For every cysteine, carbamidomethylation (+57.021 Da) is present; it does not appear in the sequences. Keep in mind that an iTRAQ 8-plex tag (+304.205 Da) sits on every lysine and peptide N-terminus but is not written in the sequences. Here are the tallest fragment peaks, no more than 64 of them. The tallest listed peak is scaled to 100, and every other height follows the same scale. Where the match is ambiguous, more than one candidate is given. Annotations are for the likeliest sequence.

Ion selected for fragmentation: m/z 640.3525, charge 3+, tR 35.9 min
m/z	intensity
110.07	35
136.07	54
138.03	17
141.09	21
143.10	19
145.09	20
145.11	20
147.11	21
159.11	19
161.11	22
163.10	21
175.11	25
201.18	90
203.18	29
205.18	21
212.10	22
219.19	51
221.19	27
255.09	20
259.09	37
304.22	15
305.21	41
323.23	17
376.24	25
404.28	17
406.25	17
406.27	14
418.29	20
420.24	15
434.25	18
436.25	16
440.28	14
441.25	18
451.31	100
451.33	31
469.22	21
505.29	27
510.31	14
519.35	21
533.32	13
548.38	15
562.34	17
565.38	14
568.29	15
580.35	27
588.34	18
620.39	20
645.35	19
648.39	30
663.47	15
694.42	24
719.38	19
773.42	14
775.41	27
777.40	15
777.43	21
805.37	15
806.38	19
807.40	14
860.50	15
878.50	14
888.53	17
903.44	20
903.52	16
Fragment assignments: 451.31 is y1; 519.35 is b2; 648.39 is b3; 777.43 is b4; 562.34 is y2-NH3; 620.39 is a3
Best candidate: TLEETLDSFQK - good, 90%
Modified residues: only the fixed ones; Precursor error: -7.9 ppm; Share of listed intensity explained: 14%; Bonds covered: 4 of 10; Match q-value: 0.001; Residues the ladder does not order: T1-L2, T5-Q10

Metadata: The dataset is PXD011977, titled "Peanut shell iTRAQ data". Biological source: Arachis hypogaea. iTRAQ-labelled peptides pooled, fractionated by high-pH (pH 9.8) reversed-phase HPLC on a Prominence system, fractions analysed on a TripleTOF 5600. The sample: run type: fraction series; material: shell; extract: high-pH reversed-phase peptide fraction; itraq channels: mixed treatment conditions. Digest: trypsin. Data were collected on TripleTOF 5600.